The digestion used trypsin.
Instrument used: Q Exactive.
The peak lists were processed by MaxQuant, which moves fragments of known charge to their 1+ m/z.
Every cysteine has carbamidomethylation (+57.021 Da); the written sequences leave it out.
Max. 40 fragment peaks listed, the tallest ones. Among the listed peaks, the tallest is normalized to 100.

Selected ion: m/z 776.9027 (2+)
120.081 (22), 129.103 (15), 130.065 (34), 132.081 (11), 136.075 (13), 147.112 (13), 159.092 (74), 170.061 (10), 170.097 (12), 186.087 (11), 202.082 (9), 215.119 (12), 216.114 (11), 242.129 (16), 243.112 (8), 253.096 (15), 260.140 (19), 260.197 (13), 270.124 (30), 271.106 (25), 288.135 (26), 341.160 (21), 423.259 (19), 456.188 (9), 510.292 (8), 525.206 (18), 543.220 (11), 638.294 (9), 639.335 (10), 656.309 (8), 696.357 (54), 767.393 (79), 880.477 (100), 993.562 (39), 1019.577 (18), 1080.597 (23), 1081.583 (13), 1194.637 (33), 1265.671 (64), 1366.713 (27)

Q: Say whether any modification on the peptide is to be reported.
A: No modifications to list.

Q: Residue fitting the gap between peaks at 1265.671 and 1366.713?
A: Here the gap is 101.042, a match for threonine (T) with its residue mass of 101.048.

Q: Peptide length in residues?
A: Peptide length = 14 residues.

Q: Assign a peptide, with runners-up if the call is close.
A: {"WTANSILAGSEYLK": 0.99}

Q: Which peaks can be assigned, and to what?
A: y8 (880.48); y7 (767.39); immonium W (159.09); y12 (1265.67); y6 (696.36); y9 (993.56); y11 (1194.64); b2-H2O (270.12); y13 (1366.71); b2 (288.14); y10 (1080.60); b3-H2O (341.16); a2 (260.14); y3 (423.26); y1-H2O (129.10); y1 (147.11); immonium Y (136.08); y2 (260.20); internal AN (186.09); b5-NH3 (543.22); y5 (639.34); b4-NH3 (456.19); internal NS (202.08); b6-NH3 (656.31)